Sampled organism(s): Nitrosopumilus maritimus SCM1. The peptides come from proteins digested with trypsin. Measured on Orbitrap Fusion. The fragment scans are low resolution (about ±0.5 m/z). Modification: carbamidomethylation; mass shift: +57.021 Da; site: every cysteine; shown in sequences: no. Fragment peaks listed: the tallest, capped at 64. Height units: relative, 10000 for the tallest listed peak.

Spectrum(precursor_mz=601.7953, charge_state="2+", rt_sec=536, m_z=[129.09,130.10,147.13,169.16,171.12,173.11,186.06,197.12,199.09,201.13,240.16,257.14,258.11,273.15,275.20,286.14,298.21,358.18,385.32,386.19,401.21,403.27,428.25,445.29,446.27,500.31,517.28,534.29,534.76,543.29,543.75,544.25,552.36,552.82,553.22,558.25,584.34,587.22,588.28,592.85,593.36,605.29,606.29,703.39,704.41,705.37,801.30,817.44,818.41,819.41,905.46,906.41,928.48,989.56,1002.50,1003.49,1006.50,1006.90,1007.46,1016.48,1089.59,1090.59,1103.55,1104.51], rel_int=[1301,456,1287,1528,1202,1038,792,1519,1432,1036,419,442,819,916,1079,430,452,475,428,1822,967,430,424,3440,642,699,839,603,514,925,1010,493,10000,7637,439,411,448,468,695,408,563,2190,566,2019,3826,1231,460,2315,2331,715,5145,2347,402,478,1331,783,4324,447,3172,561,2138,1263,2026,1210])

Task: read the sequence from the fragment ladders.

The precursor at m/z 601.7953, charge 2+, has a neutral mass of 1201.576 Da.

Reading from the C-terminal end, the y series starts at water plus a proton (19.018):
y1 147.13: +128.11 = K/Q
y2 275.20: +128.07 = K/Q
y3 403.27: +128.07 = K/Q
y4 517.28: +114.01 = N
y5 703.39: +186.11 = W
y6 818.41: +115.02 = D
y7 905.46: +87.05 = S
y8 1006.50: +101.04 = T
y9 1103.55: +97.05 = P
From the last y ion up to MH+: 99.03 = V

b ladder as read from the N-terminus, with a proton (1.007) as the base:
b2 197.12: +196.11 = a gap, perhaps P + V
b3 298.21: +101.09 = T
b ion 928.48: +630.27 = a stretch that the mass alone does not identify
From the final b ion to the full peptide (MH+, water subtracted): 256.09 = a gap consistent with K/Q + K/Q

This spectrum was matched to VPTSDWNQQK, which has a computed mass of 1201.573 Da. The ladders do not distinguish K from Q.

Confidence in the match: 99%
Ion assignments:
147.13  y1
275.20  y2
403.27  y3
517.28  y4
703.39  y5
818.41  y6
905.46  y7
1006.50  y8
1103.55  y9
552.36  y9^2+
197.12  b2
298.21  b3
928.48  b8
129.09  y1-H2O
257.14  y2-H2O
258.11  y2-NH3
386.19  y3-NH3
801.30  y6-NH3
543.29  y9-H2O^2+
169.16  a2
592.85  precursor-H2O^2+
819.41  y6 iso1
906.41  y7 iso1
1104.51  y9 iso1